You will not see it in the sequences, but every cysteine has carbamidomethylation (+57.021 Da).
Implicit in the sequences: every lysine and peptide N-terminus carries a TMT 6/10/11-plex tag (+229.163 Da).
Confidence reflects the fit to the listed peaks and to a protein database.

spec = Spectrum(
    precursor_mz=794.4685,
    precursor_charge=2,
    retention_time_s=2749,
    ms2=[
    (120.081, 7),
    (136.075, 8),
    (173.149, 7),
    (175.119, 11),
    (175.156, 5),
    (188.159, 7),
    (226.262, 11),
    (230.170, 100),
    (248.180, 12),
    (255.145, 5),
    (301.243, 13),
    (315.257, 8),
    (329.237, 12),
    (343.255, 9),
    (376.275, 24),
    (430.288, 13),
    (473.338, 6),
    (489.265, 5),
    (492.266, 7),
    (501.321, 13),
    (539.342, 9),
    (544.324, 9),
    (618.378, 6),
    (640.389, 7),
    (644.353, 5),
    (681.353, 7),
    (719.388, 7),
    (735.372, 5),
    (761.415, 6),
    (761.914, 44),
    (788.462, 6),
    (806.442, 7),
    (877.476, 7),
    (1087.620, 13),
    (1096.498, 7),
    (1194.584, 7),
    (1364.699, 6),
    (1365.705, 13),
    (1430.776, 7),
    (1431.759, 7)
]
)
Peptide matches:
#1 LSAPLAGMGNAK, 99%
PTMs: only the fixed ones
Elemental formula: C64[13C]8H124N16[15N]2O19S
Theoretical neutral mass: 1586.9220 Da
Explained intensity: 45%
Bonds covered: 7 of 11
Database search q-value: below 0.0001
From protein: CLIP-associating protein 2 (CLASP2, O75122)
Residues: 429-440
Protein's organism: Homo sapiens
Peak assignments: 230.17: cleaved tag, 376.28: y1, 1087.62: y9, 430.29: b2, 501.32: b3, 544.32: y3-NH3, 343.26: b1, 315.26: a1, 877.48: y7, 806.44: y6, 618.38: y4

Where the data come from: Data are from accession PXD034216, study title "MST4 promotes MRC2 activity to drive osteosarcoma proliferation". Organism of origin: Homo sapiens. Cleavage enzyme: trypsin. These are HCD spectra acquired on Orbitrap Fusion.